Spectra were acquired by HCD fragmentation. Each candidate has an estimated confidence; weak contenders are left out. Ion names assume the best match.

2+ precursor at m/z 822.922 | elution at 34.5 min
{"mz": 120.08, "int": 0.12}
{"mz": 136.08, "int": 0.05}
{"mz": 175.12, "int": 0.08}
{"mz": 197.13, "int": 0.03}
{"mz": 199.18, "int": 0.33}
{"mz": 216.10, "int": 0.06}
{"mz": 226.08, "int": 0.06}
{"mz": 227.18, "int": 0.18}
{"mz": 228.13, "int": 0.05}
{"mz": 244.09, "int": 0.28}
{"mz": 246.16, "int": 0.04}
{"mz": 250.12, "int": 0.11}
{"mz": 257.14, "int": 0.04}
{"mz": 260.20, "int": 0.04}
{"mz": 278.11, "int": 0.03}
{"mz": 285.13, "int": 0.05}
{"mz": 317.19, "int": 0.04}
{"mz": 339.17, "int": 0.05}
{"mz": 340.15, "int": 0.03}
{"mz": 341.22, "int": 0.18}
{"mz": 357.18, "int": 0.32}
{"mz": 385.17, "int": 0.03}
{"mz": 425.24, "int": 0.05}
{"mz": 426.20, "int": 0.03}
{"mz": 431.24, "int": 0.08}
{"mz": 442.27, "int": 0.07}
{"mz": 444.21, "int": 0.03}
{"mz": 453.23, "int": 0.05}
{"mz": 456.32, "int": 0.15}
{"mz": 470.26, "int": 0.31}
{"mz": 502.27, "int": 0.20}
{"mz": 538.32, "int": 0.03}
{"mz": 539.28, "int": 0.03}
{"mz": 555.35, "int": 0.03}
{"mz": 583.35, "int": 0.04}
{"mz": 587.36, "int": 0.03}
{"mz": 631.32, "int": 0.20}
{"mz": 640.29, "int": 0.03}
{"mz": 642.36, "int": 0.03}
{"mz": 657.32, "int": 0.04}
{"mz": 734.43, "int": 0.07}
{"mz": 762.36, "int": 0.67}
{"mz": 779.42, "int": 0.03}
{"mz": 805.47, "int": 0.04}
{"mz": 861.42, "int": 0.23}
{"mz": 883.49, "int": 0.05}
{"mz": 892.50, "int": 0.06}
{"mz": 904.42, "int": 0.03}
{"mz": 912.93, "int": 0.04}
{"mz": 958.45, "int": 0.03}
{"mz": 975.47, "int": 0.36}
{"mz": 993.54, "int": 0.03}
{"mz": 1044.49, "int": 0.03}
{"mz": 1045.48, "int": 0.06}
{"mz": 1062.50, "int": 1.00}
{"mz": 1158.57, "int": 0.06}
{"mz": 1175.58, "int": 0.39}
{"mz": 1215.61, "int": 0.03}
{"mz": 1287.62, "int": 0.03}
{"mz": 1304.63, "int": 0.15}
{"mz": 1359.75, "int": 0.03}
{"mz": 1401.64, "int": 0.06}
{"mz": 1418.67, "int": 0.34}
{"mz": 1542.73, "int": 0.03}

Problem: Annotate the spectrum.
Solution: y10 (1062.50) | y7 (762.36) | y11 (1175.58) | y9 (975.47) | y13 (1418.67) | a2 (199.18) | internal INE (357.18) | b4 (470.26) | internal NE (244.09) | y8 (861.42) | y5 (502.27) | y6 (631.32) | b3 (341.22) | b2 (227.18) | y12 (1304.63) | y4 (431.24) | y1 (175.12) | a4 (442.27) | internal NE-H2O (226.08) | y10-NH3 (1045.48) | internal NE-CO (216.10) | y13-NH3 (1401.64) | y11-NH3 (1158.57) | internal IN (228.13) | b4-NH3 (453.23) | internal INE-H2O (339.17) | b8 (883.49) | y3 (317.19) | b5 (583.35) | y2 (246.16) | y10-H2O (1044.49) | internal NELS (444.21) | a5 (555.35) | y9-NH3 (958.45)

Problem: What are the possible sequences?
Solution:
  IINELSNVMEANAAR (99%)

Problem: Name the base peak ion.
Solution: m/z 1062.50 = y10; the last 10 residues (SNVMEANAAR), charge 1+.

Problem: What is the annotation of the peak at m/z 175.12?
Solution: m/z 175.12 is identified as y1, representing the last residue (R), charge 1+.

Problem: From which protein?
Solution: Importin-9 (IPO9, Q96P70), residues 921 to 935.